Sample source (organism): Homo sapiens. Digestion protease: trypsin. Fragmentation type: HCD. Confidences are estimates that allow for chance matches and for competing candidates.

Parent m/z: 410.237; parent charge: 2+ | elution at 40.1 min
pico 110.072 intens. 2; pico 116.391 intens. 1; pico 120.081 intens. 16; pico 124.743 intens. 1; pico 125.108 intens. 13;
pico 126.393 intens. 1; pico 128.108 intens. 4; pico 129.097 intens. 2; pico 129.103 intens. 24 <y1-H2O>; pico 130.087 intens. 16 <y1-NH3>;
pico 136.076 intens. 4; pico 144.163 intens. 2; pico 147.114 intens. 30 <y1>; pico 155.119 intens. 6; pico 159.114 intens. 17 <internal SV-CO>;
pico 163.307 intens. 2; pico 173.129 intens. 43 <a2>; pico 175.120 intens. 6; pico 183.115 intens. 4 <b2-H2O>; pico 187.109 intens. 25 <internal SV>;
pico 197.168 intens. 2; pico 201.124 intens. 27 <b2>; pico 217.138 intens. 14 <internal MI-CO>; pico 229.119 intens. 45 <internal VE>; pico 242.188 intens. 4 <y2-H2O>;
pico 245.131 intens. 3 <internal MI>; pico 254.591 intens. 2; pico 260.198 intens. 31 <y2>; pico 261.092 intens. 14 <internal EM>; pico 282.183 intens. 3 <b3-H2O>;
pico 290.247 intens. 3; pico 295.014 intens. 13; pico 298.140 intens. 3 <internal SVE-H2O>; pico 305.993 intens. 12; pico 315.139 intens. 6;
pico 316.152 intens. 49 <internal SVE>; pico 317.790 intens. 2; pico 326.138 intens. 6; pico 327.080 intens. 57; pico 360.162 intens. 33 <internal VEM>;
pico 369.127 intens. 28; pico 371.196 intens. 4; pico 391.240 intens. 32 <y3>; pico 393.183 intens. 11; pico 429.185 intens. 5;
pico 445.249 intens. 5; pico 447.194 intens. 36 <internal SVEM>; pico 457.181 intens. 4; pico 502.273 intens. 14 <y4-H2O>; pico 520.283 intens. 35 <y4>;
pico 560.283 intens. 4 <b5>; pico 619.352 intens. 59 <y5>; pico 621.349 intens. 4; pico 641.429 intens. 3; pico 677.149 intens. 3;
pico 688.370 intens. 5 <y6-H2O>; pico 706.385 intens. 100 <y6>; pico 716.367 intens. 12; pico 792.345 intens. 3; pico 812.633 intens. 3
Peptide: LSVEMIK (confidence 0.99)
Mods: none
Elemental formula: C36H66N8O11S
Theoretical neutral mass: 818.4572 Da
Share of listed intensity explained: 73%
Cleavages seen: 6 of 6
Protein: Synaptotagmin-16 (SYT16, Q17RD7)